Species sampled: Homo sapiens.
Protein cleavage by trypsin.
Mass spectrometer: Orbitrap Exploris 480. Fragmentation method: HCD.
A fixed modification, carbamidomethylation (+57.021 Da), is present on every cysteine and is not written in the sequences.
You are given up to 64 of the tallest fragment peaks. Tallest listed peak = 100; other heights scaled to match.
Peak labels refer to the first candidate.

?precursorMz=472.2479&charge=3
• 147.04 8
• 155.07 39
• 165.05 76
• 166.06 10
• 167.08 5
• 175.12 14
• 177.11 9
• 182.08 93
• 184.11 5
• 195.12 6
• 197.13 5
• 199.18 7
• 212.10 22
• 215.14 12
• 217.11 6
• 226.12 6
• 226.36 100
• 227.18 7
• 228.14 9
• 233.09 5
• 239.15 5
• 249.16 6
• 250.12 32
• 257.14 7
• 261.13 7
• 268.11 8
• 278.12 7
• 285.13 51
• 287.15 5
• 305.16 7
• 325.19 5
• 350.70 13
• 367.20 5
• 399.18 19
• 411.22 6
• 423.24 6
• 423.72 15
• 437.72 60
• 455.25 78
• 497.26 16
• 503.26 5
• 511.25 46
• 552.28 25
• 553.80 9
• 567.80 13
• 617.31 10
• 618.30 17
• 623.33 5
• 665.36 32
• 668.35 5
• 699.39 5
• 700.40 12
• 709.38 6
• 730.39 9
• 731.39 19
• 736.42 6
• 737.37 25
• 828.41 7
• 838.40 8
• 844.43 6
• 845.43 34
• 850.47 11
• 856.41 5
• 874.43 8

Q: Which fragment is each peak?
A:
| m/z | ion |
|---|---|
| 182.08 | y1 |
| 285.13 | b2 |
| 399.18 | b3 |
| 737.37 | b6 |
| 874.43 | b7 |
| 437.72 | b7^2+ |
| 511.25 | b8^2+ |
| 567.80 | b9^2+ |
| 257.14 | a2 |
| 623.33 | internal-PQIHF |
| 736.42 | internal-PQIHFL |

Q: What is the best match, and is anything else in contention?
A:
  FHNPQIHFLVY - 99%

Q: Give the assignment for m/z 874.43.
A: At m/z 874.43 the ion is b7, which denotes the first 7 residues (FHNPQIH), charge 1+.